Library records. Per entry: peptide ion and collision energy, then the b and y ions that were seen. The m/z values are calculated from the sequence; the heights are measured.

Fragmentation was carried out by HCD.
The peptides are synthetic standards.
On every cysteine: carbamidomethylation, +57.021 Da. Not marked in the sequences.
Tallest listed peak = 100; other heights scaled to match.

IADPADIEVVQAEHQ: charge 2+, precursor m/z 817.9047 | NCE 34
147.076 23 y1
185.128 62 b2
300.155 81 b3
397.208 73 b4
413.178 50 y3
468.245 15 b5
484.215 88 y4
583.272 35 b6
612.274 62 y5
668.331 23 y12^2+
696.356 15 b7
711.342 100 y6
810.410 65 y7
825.399 8 b8
924.467 8 b9
939.453 88 y8
1052.537 50 y9
1167.564 50 y10
1238.601 27 y11
1335.654 31 y12
1450.681 8 y13

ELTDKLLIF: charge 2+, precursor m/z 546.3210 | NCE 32
166.086 100 y1
243.134 10 b2
279.170 26 y2
587.304 9 b5
633.433 2 y5
700.388 25 b6
748.460 6 y6
813.472 37 b7
849.508 13 y7
926.556 5 b8

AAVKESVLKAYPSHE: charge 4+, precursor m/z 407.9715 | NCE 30
143.081 22 b2
148.060 9 y1
235.106 12 y4^2+
285.119 51 y2
372.151 22 y3
416.203 16 y7^2+
463.245 19 y12^3+
463.787 7 b9^2+
469.204 100 y4
472.745 9 y8^2+
496.268 13 y13^3+
499.306 5 b10^2+
519.947 12 y14^3+
565.796 10 y10^2+
586.320 9 b6
630.317 25 y11^2+
632.267 26 y5
685.388 9 b7
694.364 35 y12^2+
703.305 46 y6
798.472 6 b8
831.400 19 y7
944.484 7 y8
1130.584 4 y10